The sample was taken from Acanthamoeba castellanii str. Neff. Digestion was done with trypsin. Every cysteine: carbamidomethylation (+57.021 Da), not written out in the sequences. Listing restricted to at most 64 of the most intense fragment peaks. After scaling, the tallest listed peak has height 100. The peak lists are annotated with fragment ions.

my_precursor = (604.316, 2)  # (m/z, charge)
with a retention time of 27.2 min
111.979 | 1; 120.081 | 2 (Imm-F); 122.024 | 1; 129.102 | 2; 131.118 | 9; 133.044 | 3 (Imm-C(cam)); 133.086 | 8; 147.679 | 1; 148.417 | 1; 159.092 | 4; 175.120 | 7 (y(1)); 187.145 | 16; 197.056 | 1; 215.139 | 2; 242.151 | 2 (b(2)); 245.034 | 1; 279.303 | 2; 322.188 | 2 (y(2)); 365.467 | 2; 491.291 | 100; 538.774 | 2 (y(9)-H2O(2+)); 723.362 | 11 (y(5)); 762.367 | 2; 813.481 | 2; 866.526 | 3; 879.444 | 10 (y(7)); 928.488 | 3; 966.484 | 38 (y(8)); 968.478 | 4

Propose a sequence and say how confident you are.
IQSGVCQLFR 98%

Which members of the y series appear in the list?
y1, y2, y5, y7 and y8.

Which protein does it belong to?
aspartate--tRNA ligase (ACA1_062480, L8GWY1), residues 324 to 333.

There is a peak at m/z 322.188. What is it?
m/z 322.188: y(2), the last 2 residues (FR), charge 1+.